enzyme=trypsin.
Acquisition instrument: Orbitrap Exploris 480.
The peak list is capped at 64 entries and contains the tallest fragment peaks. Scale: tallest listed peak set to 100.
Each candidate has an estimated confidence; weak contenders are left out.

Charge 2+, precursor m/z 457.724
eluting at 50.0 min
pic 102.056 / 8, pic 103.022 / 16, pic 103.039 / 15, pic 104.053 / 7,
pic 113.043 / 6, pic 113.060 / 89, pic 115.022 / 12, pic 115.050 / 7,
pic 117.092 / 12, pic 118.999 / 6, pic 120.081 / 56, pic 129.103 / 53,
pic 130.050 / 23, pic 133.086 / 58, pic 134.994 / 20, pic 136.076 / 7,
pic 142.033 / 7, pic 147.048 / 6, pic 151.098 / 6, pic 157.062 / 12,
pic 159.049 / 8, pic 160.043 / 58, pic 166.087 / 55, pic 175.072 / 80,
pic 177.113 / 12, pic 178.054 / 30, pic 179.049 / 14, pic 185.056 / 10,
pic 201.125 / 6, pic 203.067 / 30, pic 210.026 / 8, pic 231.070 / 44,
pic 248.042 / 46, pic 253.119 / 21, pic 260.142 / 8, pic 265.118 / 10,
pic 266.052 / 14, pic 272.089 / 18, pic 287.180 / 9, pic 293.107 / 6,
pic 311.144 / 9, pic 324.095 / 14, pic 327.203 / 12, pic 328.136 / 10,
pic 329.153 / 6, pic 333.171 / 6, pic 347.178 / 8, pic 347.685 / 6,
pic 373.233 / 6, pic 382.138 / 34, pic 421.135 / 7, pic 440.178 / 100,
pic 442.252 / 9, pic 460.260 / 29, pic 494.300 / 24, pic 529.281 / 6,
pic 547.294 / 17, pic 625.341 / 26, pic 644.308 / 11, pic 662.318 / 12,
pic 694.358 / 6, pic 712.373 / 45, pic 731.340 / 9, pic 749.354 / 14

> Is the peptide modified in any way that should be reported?
No modification to report.

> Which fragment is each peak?
166.087 = y1 +F | 253.119 = y2 +S | 494.300 = y4 +KL | 625.341 = y5 +M | 712.373 = y6 +S | 203.067 = b2 +DS | 662.318 = b6 | 749.354 = b7 +S | 694.358 = y6-H2O | 347.685 = y6-H2O²⁺ | 185.056 = b2-H2O | 272.089 = b3-H2O | 644.308 = b6-H2O | 731.340 = b7-H2O | 175.072 = a2 | 347.178 = int(SMK) | 460.260 = int(SMKL) | 104.053 = imm. M | 120.081 = imm. F

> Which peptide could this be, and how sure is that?
#1 DSSMKLSF, near certain

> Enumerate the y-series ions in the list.
y1, y2, y4, y5 and y6.

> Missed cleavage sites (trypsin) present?
1, namely after K5.

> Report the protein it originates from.
Chromogranin-A (CHGA, P10645), residues 369 to 376.